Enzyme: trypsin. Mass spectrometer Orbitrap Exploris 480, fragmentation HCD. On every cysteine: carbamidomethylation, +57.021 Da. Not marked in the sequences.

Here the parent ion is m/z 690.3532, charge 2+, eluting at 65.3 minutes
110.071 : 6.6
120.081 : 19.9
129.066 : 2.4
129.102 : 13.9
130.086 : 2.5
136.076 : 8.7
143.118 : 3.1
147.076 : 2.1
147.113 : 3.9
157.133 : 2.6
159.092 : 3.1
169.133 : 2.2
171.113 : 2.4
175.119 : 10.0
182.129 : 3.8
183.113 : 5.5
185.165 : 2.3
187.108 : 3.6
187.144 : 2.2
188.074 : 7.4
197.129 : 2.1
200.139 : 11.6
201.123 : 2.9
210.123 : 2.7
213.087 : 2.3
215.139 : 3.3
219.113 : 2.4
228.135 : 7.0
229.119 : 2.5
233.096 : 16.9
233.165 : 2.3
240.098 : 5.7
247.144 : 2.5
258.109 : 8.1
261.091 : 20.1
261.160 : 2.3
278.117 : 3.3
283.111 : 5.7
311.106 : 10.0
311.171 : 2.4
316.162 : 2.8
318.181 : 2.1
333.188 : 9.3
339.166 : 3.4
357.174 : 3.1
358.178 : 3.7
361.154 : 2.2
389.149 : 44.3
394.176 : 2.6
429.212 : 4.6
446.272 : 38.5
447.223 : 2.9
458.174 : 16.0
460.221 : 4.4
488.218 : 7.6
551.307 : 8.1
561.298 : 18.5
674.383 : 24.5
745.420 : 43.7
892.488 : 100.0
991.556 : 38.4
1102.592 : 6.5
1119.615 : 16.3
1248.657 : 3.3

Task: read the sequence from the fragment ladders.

From precursor m/z 690.3532 and charge 2+, the neutral mass comes to 1378.692 Da.

y ions in order from the C-terminus, measured from water plus a proton (19.018):
y1 175.119: +156.101 = R
y3 333.188: +158.069 = a gap, perhaps A + S, or G + T
y4 446.272: +113.084 = L/I
y5 561.298: +115.026 = D
y6 674.383: +113.085 = L/I
y7 745.420: +71.037 = A
y8 892.488: +147.068 = F
y9 991.556: +99.068 = V
y10 1119.615: +128.059 = Q
y11 1248.657: +129.042 = E
Gap between the last y ion and the whole peptide (MH+): 131.04 = M

b series, read from the N-terminus, starting from a proton (1.007):
b2 261.091: +260.084 = a gap, perhaps E + M
b3 389.149: +128.058 = Q
b4 488.218: +99.069 = V

These steps get as far as MEQVFALDL<158.069>R, leaving the gaps open. Any L could be I.

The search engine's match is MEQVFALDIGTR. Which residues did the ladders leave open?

- GT: calculated 158.069, observed 158.069
Total: 1378.691 Da calculated, 1378.692 Da from the precursor.

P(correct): 0.99
Peaks accounted for: 175.119 y1, 333.188 y3, 446.272 y4, 561.298 y5, 674.383 y6, 745.420 y7, 892.488 y8, 991.556 y9, 1119.615 y10, 1248.657 y11, 261.091 b2, 389.149 b3, 488.218 b4, 316.162 y3-NH3, 1102.592 y10-NH3, 551.307 y10-H2O++, 233.096 a2, 361.154 a3, 460.221 a4, 143.118 int IG-CO, 171.113 int IG, 200.139 int QV-CO, 201.123 int LD-CO, 219.113 int FA, 228.135 int QV, 229.119 int LD, 240.098 int EQ-H2O, 247.144 int VF, 258.109 int EQ, 318.181 int VFA, 339.166 int EQV-H2O, 357.174 int EQV, 447.223 int FALD, 120.081 immonium F